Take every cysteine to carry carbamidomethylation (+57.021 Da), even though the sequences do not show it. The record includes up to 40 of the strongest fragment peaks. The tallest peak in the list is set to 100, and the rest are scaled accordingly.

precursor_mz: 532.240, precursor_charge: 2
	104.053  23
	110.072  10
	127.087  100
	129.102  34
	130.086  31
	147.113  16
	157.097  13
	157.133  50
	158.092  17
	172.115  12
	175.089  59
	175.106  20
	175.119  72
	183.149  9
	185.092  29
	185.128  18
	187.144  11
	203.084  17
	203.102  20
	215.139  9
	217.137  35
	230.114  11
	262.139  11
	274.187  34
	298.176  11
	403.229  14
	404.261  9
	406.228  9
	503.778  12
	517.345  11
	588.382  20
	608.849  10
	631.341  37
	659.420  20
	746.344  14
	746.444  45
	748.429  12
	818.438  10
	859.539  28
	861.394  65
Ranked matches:
* AMDDVEEVR [very high, 99%]
Modifications: none; Chemical formula: C42H70N12O18S; Monoisotopic mass: 1062.4652 Da; Cleavages seen: 5 of 8; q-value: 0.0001; From protein: Ran GTPase activating protein 1 (NCU03207, Q7SGW2); Location: 32-40; Species: Neurospora crassa; Precursor neutral mass: 1062.465 Da; Residues the ladder does not order: A1-M2, V5-E6
Fragment matches:
  175.12 y1
  861.39 y7
  175.09 a2
  631.34 y5
  274.19 y2
  104.05 immonium M
  203.08 b2
  158.09 y1-NH3
  403.23 y3

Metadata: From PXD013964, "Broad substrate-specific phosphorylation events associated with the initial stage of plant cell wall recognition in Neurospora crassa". The sample derives from Neurospora crassa. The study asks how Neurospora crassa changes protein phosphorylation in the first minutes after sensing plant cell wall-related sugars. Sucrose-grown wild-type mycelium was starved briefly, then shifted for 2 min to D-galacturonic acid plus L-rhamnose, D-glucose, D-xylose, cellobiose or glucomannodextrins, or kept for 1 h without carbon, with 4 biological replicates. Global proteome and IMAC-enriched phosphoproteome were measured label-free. Sample details: strain: FGSC 2489; genotype: wild type; medium: Vogel's salts, pre-grown on 2% sucrose; treatment: glucomannodextrins; dose: 2 mM; time: 2 minute. Protein digestion was performed with trypsin. MS instrument: Q Exactive.